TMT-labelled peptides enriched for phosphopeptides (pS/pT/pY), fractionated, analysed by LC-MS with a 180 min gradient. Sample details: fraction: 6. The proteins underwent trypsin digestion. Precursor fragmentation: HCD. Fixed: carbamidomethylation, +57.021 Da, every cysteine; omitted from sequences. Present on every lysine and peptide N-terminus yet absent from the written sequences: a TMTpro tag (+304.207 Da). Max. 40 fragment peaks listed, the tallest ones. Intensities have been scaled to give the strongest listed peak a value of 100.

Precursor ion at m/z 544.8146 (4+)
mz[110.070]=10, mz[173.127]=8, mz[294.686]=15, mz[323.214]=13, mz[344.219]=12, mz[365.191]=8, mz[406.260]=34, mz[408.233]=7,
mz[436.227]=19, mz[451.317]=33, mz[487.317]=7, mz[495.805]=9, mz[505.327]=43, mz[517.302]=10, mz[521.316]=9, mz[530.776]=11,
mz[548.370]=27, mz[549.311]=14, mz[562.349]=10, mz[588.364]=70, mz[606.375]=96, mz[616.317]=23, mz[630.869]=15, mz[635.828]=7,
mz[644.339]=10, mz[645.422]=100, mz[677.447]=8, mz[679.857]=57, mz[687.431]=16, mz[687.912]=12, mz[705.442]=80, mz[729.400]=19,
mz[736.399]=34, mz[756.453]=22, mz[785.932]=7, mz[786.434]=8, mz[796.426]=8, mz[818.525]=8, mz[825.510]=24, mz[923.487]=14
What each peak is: y(1) +K = 451.317, y(2) +P = 548.370, y(3) +P = 645.422, y(3) 2+ = 323.214, y(5) +PT(ph) = 923.487, y(6) 2+ +H = 530.776, y(8) 2+ +QV = 644.339, y(9) 2+ +A = 679.857, y(10) 2+ +L = 736.399, y(11) 2+ +V = 785.932, b(1) +T = 406.260, b(2) +V = 505.327, b(3) +T = 606.375, b(4) +V = 705.442, b(5) +L = 818.525, y(5)-H3PO4 = 825.510, y(8)-NH3 2+ = 635.828, y(9)-H3PO4 2+ = 630.869, b(2)-H2O = 487.317, b(3)-H2O = 588.364, b(4)-H2O = 687.431, a(4) = 677.447, internal QVH = 365.191, internal AQVH = 436.227, imm H = 110.070, y(11) 2+ iso1 = 786.434
Match: TVTVLAQVHPT(ph)PPK - 98%
Chemical formula: C84[13C]14H165N20[15N]4O28P
Calculated monoisotopic mass: 2175.2314 Da
Share of listed intensity explained: 81%